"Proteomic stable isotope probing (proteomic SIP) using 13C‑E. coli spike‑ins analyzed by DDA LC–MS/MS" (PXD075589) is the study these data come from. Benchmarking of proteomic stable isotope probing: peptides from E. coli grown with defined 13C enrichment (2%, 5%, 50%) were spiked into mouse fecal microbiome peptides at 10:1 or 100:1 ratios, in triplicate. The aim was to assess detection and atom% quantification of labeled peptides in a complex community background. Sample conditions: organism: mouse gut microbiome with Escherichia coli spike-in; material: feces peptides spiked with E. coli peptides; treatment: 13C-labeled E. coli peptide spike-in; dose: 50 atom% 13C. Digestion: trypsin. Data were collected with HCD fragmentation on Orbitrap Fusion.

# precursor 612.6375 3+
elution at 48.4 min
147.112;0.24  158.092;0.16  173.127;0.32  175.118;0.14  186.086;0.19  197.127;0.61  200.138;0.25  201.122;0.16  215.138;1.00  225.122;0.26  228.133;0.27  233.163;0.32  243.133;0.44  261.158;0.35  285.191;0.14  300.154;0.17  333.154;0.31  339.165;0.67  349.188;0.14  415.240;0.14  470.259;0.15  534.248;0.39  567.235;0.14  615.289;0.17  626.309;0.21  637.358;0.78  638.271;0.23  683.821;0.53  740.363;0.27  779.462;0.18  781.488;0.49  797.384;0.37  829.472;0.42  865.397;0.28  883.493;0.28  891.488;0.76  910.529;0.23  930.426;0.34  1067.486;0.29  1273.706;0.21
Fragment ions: y1 +K (147.11) | y3 +MA (349.19) | y5 +HE (615.29) | y8 +DTV (930.43) | y9 +H (1067.49) | y9^2+ (534.25) | y11^2+ +AI (626.31) | y12^2+ +D (683.82) | y13^2+ +L (740.36) | y14^2+ +N (797.38) | b2 +EL (243.13) | b4 +NL (470.26) | y2-H2O (200.14) | y2-NH3 (201.12) | b2-H2O (225.12) | b3-H2O (339.17) | a2 (215.14) | internal LN (228.13) | internal LDA (300.15)
Peptide candidates:
1. ELNLDAIHDTVHEMAK (confidence 99%)
PTMs: none
Chemical formula: C78H126N22O27S
Error: +1.3 ppm
Explained intensity: 49%
Neutral mass: 1834.891 Da
Order taken from the database: E1-L2, A6-I7, D9-V11, H12-E13, M14-A15